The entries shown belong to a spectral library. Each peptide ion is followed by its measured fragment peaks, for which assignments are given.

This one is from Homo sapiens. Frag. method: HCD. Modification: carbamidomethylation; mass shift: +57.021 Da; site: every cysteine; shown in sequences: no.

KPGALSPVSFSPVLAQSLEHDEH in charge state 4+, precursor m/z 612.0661
110.071 11 imm. H
120.081 55 imm. F
129.102 17
156.077 26 y1
157.097 8 int(SP-CO)
169.133 44 int(PV-CO)
185.092 11 int(SP)
197.128 39 int(PV)
207.112 31 int(SF-CO)
226.118 9 int(PGA)
235.107 25 int(SF)
263.102 9
266.149 10 b3-NH3
267.109 11 y2-H2O
284.160 20 int(SPV)
285.119 14 y2
310.211 17 int(PVL)
312.197 9
317.189 8 b7-H2O^2
322.139 9 int(SFS)
326.194 17 b7^2
339.202 10 int(PGAL)
355.069 11
357.067 8
361.731 10
381.249 7 int(PVLA)
397.243 8 int(LSPV)
400.146 12 y3
410.239 7 b9-H2O^2
419.244 7 b9^2
426.233 10 int(PGALS)
458.892 24 y12^3
467.299 12 b5
473.262 8
518.256 7 int(PVSFS)
533.233 19 y9^2
536.319 48 b6-H2O
537.204 21 y4
551.256 8
554.329 92 b6
589.775 36 y10^2
639.307 15 y11^2
666.240 13 y5
687.835 100 y12^2
731.351 36 y13^2
732.342 11
750.450 38 b8
779.326 11 y6
793.385 16
803.459 8
819.471 31 b9-H2O
837.480 32 b9
846.488 8
848.400 21 y15^2
866.361 36 y7
977.395 21 y8-NH3
984.552 12 b10
994.423 13 y8
1023.474 7
1065.457 44 y9
1071.581 11 b11
1090.545 8
1178.544 32 y10
1219.599 8
Estimated confidence: 99%

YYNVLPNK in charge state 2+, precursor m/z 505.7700
119.051 3
120.082 3
129.104 9 y1-H2O
130.088 2 y1-NH3
136.077 100 imm. Y
147.046 2
147.114 4 y1
186.125 7 int(NV-CO)
212.105 11 int(PN)
213.089 2
213.996 2
214.121 7 int(NV)
215.142 2
226.121 2
230.116 3
244.132 2 y2-NH3
254.120 1
255.023 2
261.158 9 y2
275.011 2
278.116 7 int(YN)
289.028 2
299.142 61 a2
317.022 2
323.175 3
327.137 10 b2
327.204 4 int(NVL)
340.201 7 y3-H2O
341.185 9 y3-NH3
343.201 2
358.212 86 y3
377.186 6 int(YNV)
441.181 8 b3
445.248 2
453.287 3 y4-H2O
471.298 22 y4
481.282 1
512.254 2 a4
540.252 2 b4
570.367 7 y5
580.348 2
667.387 4 y6-NH3
684.410 34 y6
695.376 1
830.448 2 y7-NH3
847.476 13 y7
Estimated confidence: 99%

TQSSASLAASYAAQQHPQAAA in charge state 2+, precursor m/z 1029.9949
195.076 16
216.098 20 int(QS)
226.119 24 int(PQ)
228.098 20
230.113 100 b2
235.119 16 int(HP)
297.157 21 int(PQA)
299.136 20 b3-H2O
315.131 19
317.145 47 b3
333.142 14 int(SSAS)
341.182 15
356.158 15
368.157 17
368.194 24 int(PQAA)
386.167 27 b4-H2O
394.184 19 int(QQH)
410.204 21
412.222 19
428.215 19
437.227 14
439.194 17
457.206 30 b5-H2O
457.242 78 y5
464.217 17
465.221 26 int(AQQH)
499.253 14
508.264 15
536.259 23
544.239 20 b6-H2O
576.288 49
594.300 48 y6
657.323 16 y13^2
699.326 22
722.366 15 y7
728.364 17 b8-H2O
758.366 22
761.374 14
786.354 39
799.399 15 b9-H2O
829.404 14
832.411 25
850.424 19 y8
857.388 46
901.449 14
921.452 29 y9
923.512 13
928.435 27
965.512 18
986.511 24
992.488 53 y10
1012.507 14
1128.556 15
1153.552 18
1155.552 34 y11
1156.571 17
1225.588 17
1242.584 78 y12
1296.622 19
1313.618 56 y13
1384.656 74 y14
1497.776 23
1584.777 32 y16
1585.808 21
Estimated confidence: 99%

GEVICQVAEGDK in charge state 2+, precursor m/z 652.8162
101.072 9 imm. Q
102.056 8 imm. E
110.072 13
120.082 19
129.067 6
129.103 26 y1-H2O
130.087 16 y1-NH3
131.119 6
133.044 18 imm. C(cam)
136.076 7
141.067 16
143.119 5 int(VA-CO)
147.114 28 y1
159.077 31 a2
171.114 4 int(VA)
173.129 5
175.120 11
178.067 5
183.114 6
185.166 36 int(VI-CO)
187.072 100 b2
199.182 6
201.088 5 int(AE)
201.125 5
203.103 5
213.161 12 int(VI)
232.142 6
240.136 6
258.146 21 a3
262.142 5 y2
274.124 13 int(IC)
286.141 79 b3
289.098 19 int(CQ)
319.163 26 y3
341.184 6
347.103 7
351.168 5
369.177 6
371.230 5 a4
388.167 13 int(CQV)
399.226 5 b4
402.183 5 int(ICQ)
430.193 7 y4-H2O
446.178 5
448.206 18 y4
453.705 10 y8^2
459.207 6 int(CQVA)
490.682 5
501.255 5 int(VICQ)
502.248 5
510.249 6 y9^2
519.244 37 y5
618.313 26 y6
718.358 7
729.347 12 y7-NH3
746.374 21 y7
792.395 6
827.905 11
877.448 7
889.387 9
890.373 5
906.403 73 y8
1019.489 30 y9
1119.545 5
Estimated confidence: 99%

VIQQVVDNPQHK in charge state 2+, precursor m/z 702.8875
101.072 43 imm. Q
110.072 9 imm. H
120.082 8
129.103 9 y1-H2O
130.087 7 y1-NH3
136.076 6
146.093 10
147.114 14 y1
175.120 8
185.166 83 a2
213.161 36 b2
239.115 13
240.099 22
242.152 15 int(IQ)
255.147 16
257.126 36 int(QQ)
266.163 10 y2-H2O
272.173 6
284.173 28 y2
302.719 5
311.173 9
338.185 7
339.168 25
341.220 41 b3
343.210 23
344.214 26
356.195 12 int(QQV)
358.247 12
370.211 9 int(IQQ)
419.217 6 y7^2
438.237 10
458.237 11
459.242 18
469.280 27 b4
509.287 47 y4
524.269 12 y9-NH3^2
552.281 3
564.800 3
568.348 20 b5
579.292 19
587.805 59 y10-H2O^2
588.299 66 y10-NH3^2
593.331 6
596.297 7
596.809 17 y10^2
606.306 6 y5-NH3
623.329 44 y5
630.285 6
638.288 11
653.354 11 y11^2
685.308 5
721.333 6 y6-NH3
738.357 50 y6
819.412 6 y7-H2O
820.403 3 y7-NH3
837.426 100 y7
936.495 75 y8
1046.540 8 y9-H2O
1047.529 34 y9-NH3
1064.554 41 y9
1158.577 5
1174.604 5 y10-H2O
1175.592 30 y10-NH3
1192.611 23 y10
Estimated confidence: 99%